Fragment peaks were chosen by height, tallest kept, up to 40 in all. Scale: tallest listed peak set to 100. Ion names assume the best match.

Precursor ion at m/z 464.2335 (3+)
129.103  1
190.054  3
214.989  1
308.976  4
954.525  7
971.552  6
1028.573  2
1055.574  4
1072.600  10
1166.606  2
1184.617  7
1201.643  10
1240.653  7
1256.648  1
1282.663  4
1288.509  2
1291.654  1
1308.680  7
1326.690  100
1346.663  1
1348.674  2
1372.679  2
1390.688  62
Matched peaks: 971.552 = y_8, 1072.600 = y_9, 1201.643 = y_10, 190.054 = b_1, 954.525 = y_8-NH3, 1055.574 = y_9-NH3, 1184.617 = y_10-NH3, 1390.688 = precursor
Best hit: (+42.01)-M(+15.99)ETPSQRRATR (90%)
Modified residues: acetylation on the N-terminus and oxidation on M1 | Chemical formula: C54H95N21O20S | Error: +0.3 ppm | Share of listed intensity explained: 44% | Bond coverage: 3 of 10 | Source protein: Prelamin-A/C (LMNA, P02545) | Protein's organism: Homo sapiens | Observed mass: 1389.679 Da

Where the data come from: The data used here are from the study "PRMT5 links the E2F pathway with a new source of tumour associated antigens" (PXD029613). Sample: Homo sapiens. Immunopeptidomics of HLA class I peptides from HCT116 colon cancer cells treated with the PRMT5 inhibitor T1-44 or DMSO vehicle. The aim is to find retained-intron-derived peptides presented on MHC class I after PRMT5 inhibition. Recorded for this sample: strain: HCT116; material: colon cancer cells. The workflow contained no protease digestion step. Source instrument: Orbitrap Fusion Lumos.